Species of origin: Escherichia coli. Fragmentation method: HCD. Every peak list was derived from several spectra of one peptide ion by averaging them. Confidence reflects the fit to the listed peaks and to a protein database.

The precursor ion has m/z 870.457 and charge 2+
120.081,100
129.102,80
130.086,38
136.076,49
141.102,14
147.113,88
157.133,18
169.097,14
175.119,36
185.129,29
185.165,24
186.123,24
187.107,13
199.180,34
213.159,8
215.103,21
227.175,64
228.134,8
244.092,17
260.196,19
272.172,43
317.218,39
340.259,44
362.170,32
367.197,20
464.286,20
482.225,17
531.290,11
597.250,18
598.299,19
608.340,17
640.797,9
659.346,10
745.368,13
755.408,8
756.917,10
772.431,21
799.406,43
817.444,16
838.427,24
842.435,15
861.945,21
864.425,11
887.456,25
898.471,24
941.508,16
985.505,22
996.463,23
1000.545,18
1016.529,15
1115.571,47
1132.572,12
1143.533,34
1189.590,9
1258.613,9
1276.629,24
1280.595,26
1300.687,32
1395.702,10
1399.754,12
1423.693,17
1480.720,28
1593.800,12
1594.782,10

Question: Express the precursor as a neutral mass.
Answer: M = (m/z − 1.00728) × 2 = 1738.899 Da.

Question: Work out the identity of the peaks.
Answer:
147.113,y1 +K
260.196,y2 +L
317.218,y3 +G
464.286,y4 +F
608.340,y6 +GS
755.408,y7 +F
842.435,y8 +S
941.508,y9 +V
799.406,b8
898.471,b9 +V
985.505,b10 +S
1132.572,b11 +F
1189.590,b12 +G
1276.629,b13 +S
1423.693,b14 +F
1480.720,b15 +G
1593.800,b16 +L
129.102,y1-H2O
130.086,y1-NH3
1258.613,b13-H2O
1395.702,a14
861.945,precursor-NH3(2+)
120.081,immonium F
1594.782,b16+i

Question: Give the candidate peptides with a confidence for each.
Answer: {"RGLAQGTDVSFGSFGLK": "near certain"}

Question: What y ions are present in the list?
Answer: y1, y2, y3, y4, y6, y7, y8 and y9.

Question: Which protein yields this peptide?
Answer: Large ribosomal subunit protein uL16 (rplP, P0ADY7), residues 18 to 34.